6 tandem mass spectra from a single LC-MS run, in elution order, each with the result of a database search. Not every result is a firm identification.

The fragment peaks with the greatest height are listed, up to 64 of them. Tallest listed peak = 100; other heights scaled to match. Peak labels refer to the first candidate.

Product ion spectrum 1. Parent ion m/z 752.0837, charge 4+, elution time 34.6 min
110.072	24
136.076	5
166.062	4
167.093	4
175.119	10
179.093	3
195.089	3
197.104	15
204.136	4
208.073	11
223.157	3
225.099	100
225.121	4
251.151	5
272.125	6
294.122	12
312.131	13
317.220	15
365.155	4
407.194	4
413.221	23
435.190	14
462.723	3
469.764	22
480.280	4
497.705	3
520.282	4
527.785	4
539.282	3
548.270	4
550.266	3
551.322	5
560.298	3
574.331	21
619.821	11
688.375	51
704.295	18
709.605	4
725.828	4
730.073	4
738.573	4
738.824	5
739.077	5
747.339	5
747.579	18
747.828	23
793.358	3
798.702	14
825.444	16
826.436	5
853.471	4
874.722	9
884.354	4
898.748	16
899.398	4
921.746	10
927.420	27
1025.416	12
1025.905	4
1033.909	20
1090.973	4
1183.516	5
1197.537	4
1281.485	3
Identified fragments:
mz,ion
175.12,y(1)
574.33,y(5)
688.38,y(6)
413.22,y(7)(2+)
469.76,y(8)(2+)
619.82,y(12)(2+)
874.72,y(23)(3+)
927.42,y(25)(3+)
730.07,y(26)(4+)
225.10,b(2)
312.13,b(3)
1033.91,b(19)(2+)
294.12,b(3)-H2O
365.16,b(4)-H2O
197.10,a(2)
747.34,precursor-H2O(4+)
747.58,precursor-NH3(4+)
223.16,internal LH-CO
251.15,internal LH
110.07,H immonium
747.83,precursor-NH3(4+) M+1
Sequence: SHSANDSEEFFREDDGGADLHNATNLR with an M+1 precursor (confidence 0.90)
Elemental formula: C123H182N40O49
Share of listed intensity explained: 62%
Observed mass: 3004.306 Da (M+1 peak)

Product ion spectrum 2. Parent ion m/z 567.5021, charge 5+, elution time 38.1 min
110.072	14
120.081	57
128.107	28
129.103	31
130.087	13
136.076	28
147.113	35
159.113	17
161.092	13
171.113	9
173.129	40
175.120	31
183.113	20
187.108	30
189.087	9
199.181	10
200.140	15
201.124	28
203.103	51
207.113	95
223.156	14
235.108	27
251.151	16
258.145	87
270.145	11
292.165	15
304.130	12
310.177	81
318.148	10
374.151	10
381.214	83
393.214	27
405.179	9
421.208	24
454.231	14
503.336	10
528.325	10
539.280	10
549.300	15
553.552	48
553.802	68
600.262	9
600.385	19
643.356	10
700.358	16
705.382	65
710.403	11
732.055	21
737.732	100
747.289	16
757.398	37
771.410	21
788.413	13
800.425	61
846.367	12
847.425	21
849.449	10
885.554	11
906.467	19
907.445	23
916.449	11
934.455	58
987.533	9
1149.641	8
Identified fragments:
mz,ion
175.12,y(1)
503.34,y(4)
600.39,y(5)
1149.64,y(10)
710.40,y(12)(2+)
705.38,y(18)(3+)
737.73,y(19)(3+)
771.41,y(20)(3+)
800.43,y(21)(3+)
849.45,y(22)(3+)
201.12,b(2)
200.14,y(3)-NH3(2+)
183.11,b(2)-H2O
270.15,b(3)-H2O
173.13,a(2)
393.21,internal PPTP
120.08,F immonium
Sequence: VTSFSTPPTPERNNRPAFFSPSLKR (confidence 0.90)
Elemental formula: C127H197N37O37
Share of listed intensity explained: 30%
Observed mass: 2832.474 Da

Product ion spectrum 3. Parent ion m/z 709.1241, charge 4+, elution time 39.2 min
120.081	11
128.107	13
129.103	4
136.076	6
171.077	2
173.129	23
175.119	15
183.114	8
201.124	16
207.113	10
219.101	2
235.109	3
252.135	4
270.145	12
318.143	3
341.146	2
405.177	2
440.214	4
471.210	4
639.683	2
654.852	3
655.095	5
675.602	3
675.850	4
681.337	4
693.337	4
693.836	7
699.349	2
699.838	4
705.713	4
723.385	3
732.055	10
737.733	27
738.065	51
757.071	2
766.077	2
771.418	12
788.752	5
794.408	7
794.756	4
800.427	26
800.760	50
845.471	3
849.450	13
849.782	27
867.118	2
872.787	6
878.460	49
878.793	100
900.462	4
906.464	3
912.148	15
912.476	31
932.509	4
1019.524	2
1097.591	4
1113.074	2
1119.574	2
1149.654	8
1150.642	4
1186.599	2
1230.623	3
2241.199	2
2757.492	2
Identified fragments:
mz,ion
175.12,y(1)
1149.65,y(10)
845.47,y(14)(2+)
737.73,y(19)(3+)
771.42,y(20)(3+)
800.43,y(21)(3+)
849.45,y(22)(3+)
878.46,y(23)(3+)
912.15,y(24)(3+)
201.12,b(2)
1097.59,y(19)-NH3(2+)
183.11,b(2)-H2O
270.15,b(3)-H2O
173.13,a(2)
120.08,F immonium
738.07,y(19)(3+) M+1
800.76,y(21)(3+) M+1
849.78,y(22)(3+) M+1
878.79,y(23)(3+) M+1
912.48,y(24)(3+) M+1
Sequence: VTSFSTPPTPERNNRPAFFSPSLKR (confidence 0.90)
Elemental formula: C127H197N37O37
Share of listed intensity explained: 75%
Observed mass: 2832.467 Da

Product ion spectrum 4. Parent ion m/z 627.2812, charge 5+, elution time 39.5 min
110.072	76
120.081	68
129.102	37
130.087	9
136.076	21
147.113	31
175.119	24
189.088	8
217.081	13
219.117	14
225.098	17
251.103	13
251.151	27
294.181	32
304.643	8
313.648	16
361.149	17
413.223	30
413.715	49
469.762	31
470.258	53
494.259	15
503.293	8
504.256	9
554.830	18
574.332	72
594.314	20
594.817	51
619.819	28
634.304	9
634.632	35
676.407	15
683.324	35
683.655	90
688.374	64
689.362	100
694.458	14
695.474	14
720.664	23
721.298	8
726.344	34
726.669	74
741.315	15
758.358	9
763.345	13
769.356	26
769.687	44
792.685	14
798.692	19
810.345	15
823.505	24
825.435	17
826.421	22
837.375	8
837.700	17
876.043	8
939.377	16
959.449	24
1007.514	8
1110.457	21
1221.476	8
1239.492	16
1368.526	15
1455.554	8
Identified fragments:
mz,ion
175.12,y(1)
503.29,y(4)
574.33,y(5)
688.37,y(6)
825.44,y(7)
413.22,y(7)(2+)
469.76,y(8)(2+)
619.82,y(12)(2+)
634.30,y(17)(3+)
683.32,y(18)(3+)
726.34,y(19)(3+)
769.36,y(20)(3+)
304.64,b(6)-NH3(2+)
810.35,b(8)-NH3
939.38,b(9)-NH3
110.07,H immonium
120.08,F immonium
769.69,y(20)(3+) M+1
Sequence: KSHSANDSEEFFREDDGGADLHNATNLR (confidence 0.90)
Elemental formula: C129H194N42O50
Share of listed intensity explained: 36%
Observed mass: 3131.370 Da

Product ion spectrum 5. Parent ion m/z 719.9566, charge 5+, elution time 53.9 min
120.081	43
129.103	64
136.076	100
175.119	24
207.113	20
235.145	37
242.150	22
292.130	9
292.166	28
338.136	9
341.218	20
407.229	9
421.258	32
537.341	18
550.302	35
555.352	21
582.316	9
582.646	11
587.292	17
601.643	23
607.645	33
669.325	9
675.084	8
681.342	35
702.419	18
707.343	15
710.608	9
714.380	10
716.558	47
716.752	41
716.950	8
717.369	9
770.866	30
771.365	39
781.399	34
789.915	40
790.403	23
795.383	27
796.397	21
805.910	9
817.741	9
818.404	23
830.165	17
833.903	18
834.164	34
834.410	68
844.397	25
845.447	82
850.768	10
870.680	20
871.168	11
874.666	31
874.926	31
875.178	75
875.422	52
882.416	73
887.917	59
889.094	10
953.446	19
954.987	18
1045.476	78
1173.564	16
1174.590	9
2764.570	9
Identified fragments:
mz,ion
175.12,y(1)
421.26,y(3)
550.30,y(4)
681.34,y(5)
795.38,y(6)
882.42,y(7)
1045.48,y(8)
1173.56,y(9)
587.29,y(9)(2+)
770.87,y(12)(2+)
844.40,y(13)(2+)
887.92,y(14)(2+)
953.45,y(15)(2+)
834.41,b(7)
717.37,b(13)(2+)
781.40,b(14)(2+)
845.45,b(15)(2+)
607.65,b(16)(3+)
850.77,b(22)(3+)
235.15,a(2)
242.15,internal VAA
292.13,internal SFG
292.17,internal YK
120.08,F immonium
136.08,Y immonium
771.37,y(12)(2+) M+1
Sequence: VYDNRVSVAARMAQKMSFGFYKYSNMEFVR with an M+1 precursor (confidence 0.90)
Elemental formula: C161H244N44O44S3
Share of listed intensity explained: 54%
Observed mass: 3594.747 Da (M+1 peak)

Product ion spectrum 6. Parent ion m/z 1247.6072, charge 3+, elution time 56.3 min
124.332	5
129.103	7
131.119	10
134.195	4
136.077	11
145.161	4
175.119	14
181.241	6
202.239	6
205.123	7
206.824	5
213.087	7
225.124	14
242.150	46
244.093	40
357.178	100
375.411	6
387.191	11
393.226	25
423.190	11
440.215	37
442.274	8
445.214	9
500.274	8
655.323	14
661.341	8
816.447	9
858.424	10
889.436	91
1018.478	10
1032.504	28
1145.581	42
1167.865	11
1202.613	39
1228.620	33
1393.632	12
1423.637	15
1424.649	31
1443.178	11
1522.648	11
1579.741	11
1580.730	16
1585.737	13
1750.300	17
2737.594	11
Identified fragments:
mz,ion
175.12,y(1)
393.23,y(3)
655.32,y(5)
889.44,y(7)
445.21,y(7)(2+)
1018.48,y(8)
1423.64,y(12)
1579.74,y(14)
1393.63,y(25)(2+)
1443.18,y(26)(2+)
1585.74,y(29)(2+)
1750.30,y(32)(2+)
242.15,b(2)
357.18,b(3)
225.12,b(2)-NH3
244.09,internal QD
387.19,internal DLTG
136.08,Y immonium
Sequence: IQDLTGLDVSTAEELQVAN[Deamidated]YGVGGQYEPHFDFAR (confidence 0.40) or IQDLTGLDVSTAEELQ[Deamidated]VANYGVGGQYEPHFDFAR (confidence 0.30) or IQDLTGLDVSTAEELQVANYGVGGQ[Deamidated]YEPHFDFAR (confidence 0.20)
Observed mass: 3739.800 Da

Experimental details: Origin (species): Homo sapiens. Proteins were cut into peptides with trypsin. The experiment used HCD for fragmentation.